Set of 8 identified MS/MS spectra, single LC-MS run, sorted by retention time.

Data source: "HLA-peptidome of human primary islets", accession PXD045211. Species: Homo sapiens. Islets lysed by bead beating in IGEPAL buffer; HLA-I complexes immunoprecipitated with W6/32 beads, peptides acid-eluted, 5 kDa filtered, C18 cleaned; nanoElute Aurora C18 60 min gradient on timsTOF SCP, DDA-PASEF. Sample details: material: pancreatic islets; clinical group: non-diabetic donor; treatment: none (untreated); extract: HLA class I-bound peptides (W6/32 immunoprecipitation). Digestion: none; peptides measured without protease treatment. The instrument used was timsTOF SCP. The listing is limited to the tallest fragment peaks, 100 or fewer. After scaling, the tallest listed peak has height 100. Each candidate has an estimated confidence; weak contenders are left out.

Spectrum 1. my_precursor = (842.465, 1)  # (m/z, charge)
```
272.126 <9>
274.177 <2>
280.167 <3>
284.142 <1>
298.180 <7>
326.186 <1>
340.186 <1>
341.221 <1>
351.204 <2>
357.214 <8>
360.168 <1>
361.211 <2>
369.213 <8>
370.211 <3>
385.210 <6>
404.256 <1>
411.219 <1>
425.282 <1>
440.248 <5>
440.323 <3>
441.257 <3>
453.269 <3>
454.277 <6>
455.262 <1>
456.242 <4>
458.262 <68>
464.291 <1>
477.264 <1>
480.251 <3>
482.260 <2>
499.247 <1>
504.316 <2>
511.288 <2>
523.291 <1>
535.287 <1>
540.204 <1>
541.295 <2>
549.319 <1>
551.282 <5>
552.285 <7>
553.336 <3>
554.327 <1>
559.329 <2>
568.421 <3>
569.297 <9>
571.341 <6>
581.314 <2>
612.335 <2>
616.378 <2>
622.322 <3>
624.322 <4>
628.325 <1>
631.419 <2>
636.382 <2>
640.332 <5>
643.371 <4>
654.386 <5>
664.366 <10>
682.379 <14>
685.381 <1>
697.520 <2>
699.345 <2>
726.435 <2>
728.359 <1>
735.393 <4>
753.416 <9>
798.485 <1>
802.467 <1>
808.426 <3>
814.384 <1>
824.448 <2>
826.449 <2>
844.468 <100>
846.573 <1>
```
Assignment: AEALPSLAA (confident, 99%)
Explained intensity: 50%; Cleavages seen: 6 of 8; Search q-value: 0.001
Explained peaks: 458.26 = y5, 682.38 = b7, 664.37 = b7-H2O, 569.30 = b6, 753.42 = b8, 272.13 = b3, 369.21 = int(ALPS), 357.21 = a4, 298.18 = int(LPS), 385.21 = b4, 571.34 = y6, 654.39 = a7, 551.28 = b6-H2O, 440.25 = y5-H2O, 735.39 = b8-H2O, 553.34 = y6-H2O, 280.17 = int(LPS-H2O), 370.21 = int(ALPS) iso1, 441.26 = y5-H2O iso1, 541.30 = a6, 274.18 = y3, 824.45 = parent-H2O, 361.21 = y4, 482.26 = b5, 411.22 = int(EALP)

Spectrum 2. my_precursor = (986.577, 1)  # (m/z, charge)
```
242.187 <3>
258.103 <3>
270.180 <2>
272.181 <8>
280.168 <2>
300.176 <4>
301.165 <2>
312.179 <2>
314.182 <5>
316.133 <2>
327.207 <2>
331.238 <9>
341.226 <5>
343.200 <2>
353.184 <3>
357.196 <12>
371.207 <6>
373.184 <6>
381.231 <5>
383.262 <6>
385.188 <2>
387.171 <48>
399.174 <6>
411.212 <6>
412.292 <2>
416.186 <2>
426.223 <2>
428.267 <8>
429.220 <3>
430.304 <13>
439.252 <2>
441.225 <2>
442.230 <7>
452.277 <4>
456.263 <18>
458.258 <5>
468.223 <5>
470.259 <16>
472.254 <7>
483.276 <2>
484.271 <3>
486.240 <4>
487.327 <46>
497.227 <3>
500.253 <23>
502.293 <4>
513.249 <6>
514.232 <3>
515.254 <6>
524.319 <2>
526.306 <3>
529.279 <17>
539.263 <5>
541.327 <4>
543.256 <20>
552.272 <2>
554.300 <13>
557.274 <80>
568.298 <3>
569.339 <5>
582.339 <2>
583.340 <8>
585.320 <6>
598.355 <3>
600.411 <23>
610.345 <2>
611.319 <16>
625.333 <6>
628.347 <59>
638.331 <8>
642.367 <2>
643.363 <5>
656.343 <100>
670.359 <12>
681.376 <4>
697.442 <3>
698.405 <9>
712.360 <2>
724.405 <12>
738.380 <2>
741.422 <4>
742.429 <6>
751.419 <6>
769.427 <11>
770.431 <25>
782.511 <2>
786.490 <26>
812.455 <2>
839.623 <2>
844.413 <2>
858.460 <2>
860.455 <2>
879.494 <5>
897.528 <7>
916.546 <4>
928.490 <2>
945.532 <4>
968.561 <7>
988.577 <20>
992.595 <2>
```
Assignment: AEWLGVLKA (confident, 99%)
Explained intensity: 61%; Cleavages seen: 7 of 8; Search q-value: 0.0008
Explained peaks: 656.34 = b6, 557.27 = b5, 628.35 = a6, 387.17 = b3, 487.33 = y5, 786.49 = y7, 600.41 = y6, 500.25 = b4, 456.26 = int(WLGV), 529.28 = a5, 430.30 = y4, 357.20 = int(WLG), 769.43 = b7, 331.24 = y3, 272.18 = int(WL-CO), 638.33 = b6-H2O, 897.53 = b8, 472.25 = a4, 968.56 = parent-H2O, 751.42 = b7-H2O, 383.26 = int(LGVL), 539.26 = b5-H2O, 486.24 = int(EWLG), 300.18 = int(WL), 242.19 = int(LK), 429.22 = int(EWL), 412.29 = y4-H2O, 316.13 = int(EW), 270.18 = int(LGV)

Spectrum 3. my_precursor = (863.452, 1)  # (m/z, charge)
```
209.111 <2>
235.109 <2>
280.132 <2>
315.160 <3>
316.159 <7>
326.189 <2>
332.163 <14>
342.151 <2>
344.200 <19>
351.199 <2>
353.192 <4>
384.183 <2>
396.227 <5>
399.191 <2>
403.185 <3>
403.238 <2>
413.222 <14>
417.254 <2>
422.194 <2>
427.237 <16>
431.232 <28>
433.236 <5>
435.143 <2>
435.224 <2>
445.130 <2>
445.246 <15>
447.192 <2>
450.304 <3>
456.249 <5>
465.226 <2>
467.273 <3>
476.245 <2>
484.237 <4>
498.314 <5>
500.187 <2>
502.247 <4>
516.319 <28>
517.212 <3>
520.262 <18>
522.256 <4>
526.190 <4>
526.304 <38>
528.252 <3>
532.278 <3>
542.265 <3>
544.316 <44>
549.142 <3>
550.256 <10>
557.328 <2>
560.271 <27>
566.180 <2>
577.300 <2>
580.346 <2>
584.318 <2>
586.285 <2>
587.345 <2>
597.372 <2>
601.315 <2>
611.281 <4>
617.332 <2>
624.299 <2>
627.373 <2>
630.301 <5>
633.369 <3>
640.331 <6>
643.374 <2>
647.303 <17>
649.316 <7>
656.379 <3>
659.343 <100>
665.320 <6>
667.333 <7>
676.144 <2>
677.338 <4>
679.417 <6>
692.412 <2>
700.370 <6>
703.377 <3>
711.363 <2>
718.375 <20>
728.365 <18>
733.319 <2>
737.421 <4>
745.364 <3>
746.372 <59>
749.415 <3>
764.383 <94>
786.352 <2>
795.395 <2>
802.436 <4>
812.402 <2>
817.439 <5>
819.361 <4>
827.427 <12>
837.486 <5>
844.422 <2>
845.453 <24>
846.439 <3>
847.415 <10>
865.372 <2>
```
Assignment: VPFSLDSV (confident, 99%)
Explained intensity: 70%; Cleavages seen: 7 of 7; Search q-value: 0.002
Explained peaks: 659.34 = b6, 764.38 = y7, 746.37 = b7, 544.32 = b5, 526.30 = b5-H2O, 516.32 = a5, 431.23 = b4, 560.27 = int(PFSLD), 845.45 = parent-H2O, 718.38 = a7, 344.20 = b3, 520.26 = y5, 728.37 = b7-H2O, 647.30 = int(PFSLDS), 445.25 = int(PFSL), 413.22 = b4-H2O, 332.16 = int(PFS), 667.33 = y6, 649.32 = y6-H2O, 433.24 = y4, 502.25 = y5-H2O, 846.44 = parent-NH3, 403.19 = int(SLDS), 403.24 = a4, 235.11 = int(FS)

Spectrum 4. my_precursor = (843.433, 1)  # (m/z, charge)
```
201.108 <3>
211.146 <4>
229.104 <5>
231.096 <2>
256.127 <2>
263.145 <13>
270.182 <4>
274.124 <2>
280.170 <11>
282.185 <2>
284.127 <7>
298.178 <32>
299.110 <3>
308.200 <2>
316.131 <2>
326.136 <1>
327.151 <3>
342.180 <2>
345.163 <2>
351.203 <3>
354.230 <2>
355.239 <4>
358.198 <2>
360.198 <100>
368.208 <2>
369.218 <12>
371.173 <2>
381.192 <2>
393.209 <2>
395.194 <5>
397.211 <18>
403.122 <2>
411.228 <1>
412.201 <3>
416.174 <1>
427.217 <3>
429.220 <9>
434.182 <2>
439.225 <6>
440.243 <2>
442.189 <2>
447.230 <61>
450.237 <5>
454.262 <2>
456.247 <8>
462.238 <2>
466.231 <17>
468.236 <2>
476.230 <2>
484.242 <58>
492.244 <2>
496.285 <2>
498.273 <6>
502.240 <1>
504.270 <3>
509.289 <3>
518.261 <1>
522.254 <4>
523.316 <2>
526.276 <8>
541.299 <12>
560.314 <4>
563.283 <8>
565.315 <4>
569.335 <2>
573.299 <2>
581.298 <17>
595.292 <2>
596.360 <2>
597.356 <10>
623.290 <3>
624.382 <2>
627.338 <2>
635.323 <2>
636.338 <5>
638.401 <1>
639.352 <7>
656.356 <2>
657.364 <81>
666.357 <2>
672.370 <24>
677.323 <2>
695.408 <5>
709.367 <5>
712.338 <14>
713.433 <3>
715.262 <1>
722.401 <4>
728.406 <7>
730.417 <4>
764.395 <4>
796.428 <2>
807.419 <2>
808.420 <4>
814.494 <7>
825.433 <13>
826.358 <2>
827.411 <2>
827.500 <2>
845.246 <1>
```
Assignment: DAPLSPML (confident, 99%)
Explained intensity: 69%; Cleavages seen: 7 of 7; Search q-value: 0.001
Explained peaks: 360.20 = y3, 657.36 = y6, 447.23 = y4, 484.24 = b5, 298.18 = int(PLS), 397.21 = b4, 466.23 = b5-H2O, 581.30 = b6, 712.34 = b7, 263.15 = y2, 825.43 = parent-H2O, 369.22 = a4, 280.17 = int(PLS-H2O), 429.22 = y4-H2O, 563.28 = b6-H2O, 456.25 = a5, 526.28 = int(PLSPM), 728.41 = y7, 284.13 = b3, 639.35 = y6-H2O, 229.10 = int(PM), 560.31 = y5, 211.15 = int(PL), 201.11 = int(PM-CO), 256.13 = a3, 316.13 = int(SPM), 282.19 = int(APL)

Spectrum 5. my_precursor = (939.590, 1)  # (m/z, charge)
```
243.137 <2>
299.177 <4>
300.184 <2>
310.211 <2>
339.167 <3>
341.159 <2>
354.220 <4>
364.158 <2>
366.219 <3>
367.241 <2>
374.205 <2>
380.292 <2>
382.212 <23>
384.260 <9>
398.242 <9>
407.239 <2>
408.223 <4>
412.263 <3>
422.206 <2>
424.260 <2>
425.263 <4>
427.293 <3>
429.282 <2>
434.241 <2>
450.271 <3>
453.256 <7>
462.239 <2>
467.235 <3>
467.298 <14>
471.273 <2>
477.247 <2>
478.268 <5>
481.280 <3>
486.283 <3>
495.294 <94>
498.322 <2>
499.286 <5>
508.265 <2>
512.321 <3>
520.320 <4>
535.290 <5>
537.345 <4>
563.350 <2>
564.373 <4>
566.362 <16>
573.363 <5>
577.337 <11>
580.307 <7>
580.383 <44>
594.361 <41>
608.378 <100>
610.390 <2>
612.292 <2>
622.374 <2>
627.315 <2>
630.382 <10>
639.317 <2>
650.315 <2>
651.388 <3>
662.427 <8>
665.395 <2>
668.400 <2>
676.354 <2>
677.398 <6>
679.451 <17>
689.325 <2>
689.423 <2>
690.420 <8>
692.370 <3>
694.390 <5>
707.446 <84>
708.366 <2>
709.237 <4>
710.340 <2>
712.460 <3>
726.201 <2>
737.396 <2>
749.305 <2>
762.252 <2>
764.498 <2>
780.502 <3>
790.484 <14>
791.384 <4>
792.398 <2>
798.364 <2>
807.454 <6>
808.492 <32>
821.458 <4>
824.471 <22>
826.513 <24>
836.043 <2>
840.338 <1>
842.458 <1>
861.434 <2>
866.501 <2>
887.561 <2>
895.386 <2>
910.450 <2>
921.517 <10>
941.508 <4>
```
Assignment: IPVGQIVTI (confident, 99%)
Explained intensity: 66%; Cleavages seen: 7 of 8; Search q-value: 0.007
Explained peaks: 608.38 = b6, 495.29 = b5, 707.45 = b7, 580.38 = a6, 594.36 = int(PVGQIV), 808.49 = b8, 826.51 = y8, 382.21 = int(PVGQ), 679.45 = a7, 790.48 = b8-H2O, 467.30 = a5, 630.38 = y6, 398.24 = int(VGQI), 690.42 = b7-NH3, 573.36 = y5, 478.27 = b5-NH3, 299.18 = int(GQI), 780.50 = a8, 427.29 = y4-H2O, 310.21 = b3, 367.24 = b4

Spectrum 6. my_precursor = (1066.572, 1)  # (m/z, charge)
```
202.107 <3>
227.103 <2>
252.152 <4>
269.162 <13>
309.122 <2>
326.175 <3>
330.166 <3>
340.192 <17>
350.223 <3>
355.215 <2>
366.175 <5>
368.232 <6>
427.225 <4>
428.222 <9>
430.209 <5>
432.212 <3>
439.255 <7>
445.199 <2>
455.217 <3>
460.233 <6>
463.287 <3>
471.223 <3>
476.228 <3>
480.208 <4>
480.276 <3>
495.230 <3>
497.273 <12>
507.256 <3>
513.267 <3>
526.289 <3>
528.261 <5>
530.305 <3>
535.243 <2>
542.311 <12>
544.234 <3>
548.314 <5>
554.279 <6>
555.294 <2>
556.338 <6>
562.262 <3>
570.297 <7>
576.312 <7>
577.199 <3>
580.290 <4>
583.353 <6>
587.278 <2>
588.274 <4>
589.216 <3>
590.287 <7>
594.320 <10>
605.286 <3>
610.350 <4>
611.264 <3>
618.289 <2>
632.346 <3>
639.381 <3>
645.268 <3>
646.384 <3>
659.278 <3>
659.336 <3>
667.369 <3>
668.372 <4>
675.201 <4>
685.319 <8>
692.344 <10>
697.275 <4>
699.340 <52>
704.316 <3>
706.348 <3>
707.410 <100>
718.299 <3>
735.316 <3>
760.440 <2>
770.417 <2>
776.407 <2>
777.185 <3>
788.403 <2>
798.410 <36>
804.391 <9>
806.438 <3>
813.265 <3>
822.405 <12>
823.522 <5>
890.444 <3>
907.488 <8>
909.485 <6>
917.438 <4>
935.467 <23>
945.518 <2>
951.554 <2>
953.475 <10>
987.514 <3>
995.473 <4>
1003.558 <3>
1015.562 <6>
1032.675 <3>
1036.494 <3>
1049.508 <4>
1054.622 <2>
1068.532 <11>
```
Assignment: MLDPLEVHL (confident, 99%)
Explained intensity: 46%; Cleavages seen: 5 of 8; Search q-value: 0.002
Explained peaks: 707.41 = y6, 699.34 = b6, 798.41 = b7, 935.47 = b8, 340.19 = int(PLE), 269.16 = y2, 497.27 = y4, 570.30 = b5, 439.26 = int(LDPL), 576.31 = int(PLEVH), 368.23 = y3, 366.18 = int(EVH), 455.22 = int(DPLE), 350.22 = y3-H2O, 326.18 = int(LDP), 770.42 = a7

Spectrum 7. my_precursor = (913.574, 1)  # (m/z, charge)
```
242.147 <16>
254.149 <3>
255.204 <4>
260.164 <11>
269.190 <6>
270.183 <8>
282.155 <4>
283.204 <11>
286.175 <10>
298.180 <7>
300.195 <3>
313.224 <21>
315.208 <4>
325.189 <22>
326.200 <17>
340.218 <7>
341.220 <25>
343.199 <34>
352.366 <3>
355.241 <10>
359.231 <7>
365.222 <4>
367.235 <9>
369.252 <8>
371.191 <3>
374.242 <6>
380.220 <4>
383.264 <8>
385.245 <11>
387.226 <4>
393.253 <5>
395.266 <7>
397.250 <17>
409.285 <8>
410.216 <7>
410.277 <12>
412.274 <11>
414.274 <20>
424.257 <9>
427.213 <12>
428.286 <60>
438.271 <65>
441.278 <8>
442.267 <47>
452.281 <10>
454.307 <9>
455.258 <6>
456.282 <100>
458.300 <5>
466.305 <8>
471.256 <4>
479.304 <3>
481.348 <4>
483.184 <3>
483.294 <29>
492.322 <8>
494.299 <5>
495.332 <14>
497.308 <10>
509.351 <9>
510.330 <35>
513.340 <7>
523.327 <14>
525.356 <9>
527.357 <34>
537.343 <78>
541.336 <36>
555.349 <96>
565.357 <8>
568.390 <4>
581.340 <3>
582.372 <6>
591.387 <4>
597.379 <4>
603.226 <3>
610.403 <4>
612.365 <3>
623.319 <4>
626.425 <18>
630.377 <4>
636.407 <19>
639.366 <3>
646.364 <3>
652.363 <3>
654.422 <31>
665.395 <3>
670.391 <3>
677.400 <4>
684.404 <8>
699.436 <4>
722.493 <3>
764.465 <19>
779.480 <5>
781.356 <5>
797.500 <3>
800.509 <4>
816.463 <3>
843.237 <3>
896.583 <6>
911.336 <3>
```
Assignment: TLAGLVVQL (confident, 99%)
Explained intensity: 53%; Cleavages seen: 6 of 8; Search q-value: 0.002
Explained peaks: 456.28 = b5, 555.35 = b6, 537.34 = b6-H2O, 438.27 = b5-H2O, 428.29 = a5, 343.20 = b4, 527.36 = a6, 654.42 = b7, 341.22 = y3-H2O, 325.19 = b4-H2O, 764.47 = b8-H2O, 636.41 = b7-H2O, 626.43 = a7, 242.15 = y2-H2O, 260.16 = y2, 355.24 = int(LAGL), 286.18 = b3, 369.25 = int(GLVV), 441.28 = y4-NH3, 270.18 = int(GLV), 359.23 = y3, 458.30 = y4, 315.21 = a4, 699.44 = y7

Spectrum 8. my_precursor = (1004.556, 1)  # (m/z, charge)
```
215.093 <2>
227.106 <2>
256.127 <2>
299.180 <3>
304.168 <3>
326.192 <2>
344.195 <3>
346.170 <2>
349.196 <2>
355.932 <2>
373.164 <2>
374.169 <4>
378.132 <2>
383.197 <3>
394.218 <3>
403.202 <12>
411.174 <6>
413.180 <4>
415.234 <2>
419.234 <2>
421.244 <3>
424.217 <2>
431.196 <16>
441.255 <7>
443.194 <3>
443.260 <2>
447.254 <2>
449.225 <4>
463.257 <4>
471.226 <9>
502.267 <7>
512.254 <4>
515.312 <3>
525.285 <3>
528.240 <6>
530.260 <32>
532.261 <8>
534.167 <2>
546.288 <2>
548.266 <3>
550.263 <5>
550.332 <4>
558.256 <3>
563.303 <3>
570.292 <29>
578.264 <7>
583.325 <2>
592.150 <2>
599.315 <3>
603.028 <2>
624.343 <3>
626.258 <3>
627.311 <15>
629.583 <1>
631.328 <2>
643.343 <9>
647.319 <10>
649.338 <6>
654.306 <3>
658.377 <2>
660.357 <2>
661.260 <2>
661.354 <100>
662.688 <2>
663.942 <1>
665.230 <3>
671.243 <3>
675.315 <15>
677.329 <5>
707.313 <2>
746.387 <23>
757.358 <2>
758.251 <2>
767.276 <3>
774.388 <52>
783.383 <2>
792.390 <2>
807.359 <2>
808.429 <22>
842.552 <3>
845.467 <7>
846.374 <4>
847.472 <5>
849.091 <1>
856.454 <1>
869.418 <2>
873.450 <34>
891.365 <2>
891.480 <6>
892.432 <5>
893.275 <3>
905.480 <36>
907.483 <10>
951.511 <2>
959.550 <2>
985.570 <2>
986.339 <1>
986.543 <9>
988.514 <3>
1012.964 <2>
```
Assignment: VPFPEGFVI (confident, 99%)
Explained intensity: 64%; Cleavages seen: 8 of 8; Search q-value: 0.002
Explained peaks: 661.35 = y6, 774.39 = b7, 905.48 = y8, 873.45 = b8, 530.26 = int(PEGFV), 570.29 = b5, 746.39 = a7, 808.43 = y7, 431.20 = int(FPEG), 675.32 = int(PFPEGF), 627.31 = b6, 986.54 = parent-H2O, 643.34 = y6-H2O, 471.23 = int(PFPE), 441.26 = b4, 845.47 = a8, 528.24 = int(PFPEG), 374.17 = int(FPE), 599.32 = a6, 344.20 = b3, 304.17 = int(GFV), 227.11 = int(PE), 546.29 = y5-H2O